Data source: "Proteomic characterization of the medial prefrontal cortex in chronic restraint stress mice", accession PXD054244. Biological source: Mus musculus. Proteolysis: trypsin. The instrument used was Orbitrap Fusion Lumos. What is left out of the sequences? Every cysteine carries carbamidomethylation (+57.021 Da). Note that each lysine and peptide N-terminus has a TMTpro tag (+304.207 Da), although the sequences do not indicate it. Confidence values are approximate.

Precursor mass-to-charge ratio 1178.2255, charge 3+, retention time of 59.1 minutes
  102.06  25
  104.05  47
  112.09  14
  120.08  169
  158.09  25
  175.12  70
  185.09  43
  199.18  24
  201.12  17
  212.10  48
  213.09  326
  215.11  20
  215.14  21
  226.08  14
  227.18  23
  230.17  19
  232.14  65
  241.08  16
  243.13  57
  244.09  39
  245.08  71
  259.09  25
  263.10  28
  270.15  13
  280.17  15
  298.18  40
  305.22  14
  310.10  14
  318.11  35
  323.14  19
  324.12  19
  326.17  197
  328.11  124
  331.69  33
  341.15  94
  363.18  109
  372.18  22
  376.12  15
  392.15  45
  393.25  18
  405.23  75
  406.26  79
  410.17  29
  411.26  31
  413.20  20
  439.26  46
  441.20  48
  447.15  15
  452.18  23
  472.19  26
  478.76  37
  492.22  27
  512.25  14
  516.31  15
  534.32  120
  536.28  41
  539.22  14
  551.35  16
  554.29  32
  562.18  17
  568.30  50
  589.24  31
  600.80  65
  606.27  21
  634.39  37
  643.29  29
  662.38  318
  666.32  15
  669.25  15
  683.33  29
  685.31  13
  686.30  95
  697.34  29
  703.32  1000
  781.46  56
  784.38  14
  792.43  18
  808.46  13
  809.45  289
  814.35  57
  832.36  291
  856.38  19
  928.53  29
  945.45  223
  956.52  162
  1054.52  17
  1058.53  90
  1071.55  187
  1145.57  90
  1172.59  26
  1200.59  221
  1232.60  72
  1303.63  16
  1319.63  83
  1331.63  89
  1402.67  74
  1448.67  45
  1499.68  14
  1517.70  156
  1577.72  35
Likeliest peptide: TQQFFDEMADPDLLEESSSLLEPNEMGR
Confidence: 0.99
PTMs: only the fixed ones
Elemental formula: C145[13C]7H235N35[15N]2O55S2
Calculated mass: 3531.6346 Da
Intensity explained: 90%
Bonds covered: 24 of 27
Precursor neutral mass: 3531.655 Da
Order not shown by the fragments: P11-L14
Annotation: 703.32 (y6), 213.09 (internal-DP), 662.38 (b3), 832.36 (y7), 809.45 (b4), 945.45 (y8), 1200.59 (b7), 326.17 (internal-PDL), 1071.55 (b6), 120.08 (immonium F), 956.52 (b5), 1517.70 (b10), 328.11 (internal-DPD), 534.32 (b2), 363.18 (y3), 686.30 (y6-NH3), 341.15 (internal-EPN), 1058.53 (y9), 1145.57 (y10), 1331.63 (b8), 1319.63 (y12), 406.26 (b1), 1402.67 (b9), 1232.60 (y11), 245.08 (internal-DE), 175.12 (y1), 232.14 (y2), 814.35 (y7-H2O), 243.13 (internal-LE), 781.46 (a4), 568.30 (internal-PDLLE), 212.10 (internal-PN), 441.20 (internal-DPDL), 104.05 (immonium M), 439.26 (internal-PDLL), 392.15 (internal-FDE), 1448.67 (y13), 185.09 (internal-DP-CO), 244.09 (internal-NE), 634.39 (a3), 318.11 (internal-MAD), 1577.72 (y14), 589.24 (y5-NH3), 697.34 (internal-PDLLEE), 410.17 (internal-FFD), 263.10 (internal-FD), 492.22 (y4), 1172.59 (a7), 472.19 (internal-PNEM), 102.06 (immonium E), 259.09 (internal-EE), 158.09 (y1-NH3), 199.18 (internal-LL-CO), 227.18 (internal-LL), 372.18 (internal-LEE), 215.14 (internal-LE-CO), 606.27 (y5), 215.11 (y2-NH3), 323.14 (internal-EPN-H2O), 792.43 (b4-NH3), 201.12 (internal-SL), 1054.52 (b6-NH3), 1303.63 (a8), 241.08 (internal-EE-H2O), 516.31 (b2-H2O), 447.15 (internal-DEMA), 376.12 (internal-DEM), 1499.68 (b10-H2O), 112.09 (immonium R-NH3), 305.22 (cleaved tag), 226.08 (internal-NE-H2O), 685.31 (y6-H2O)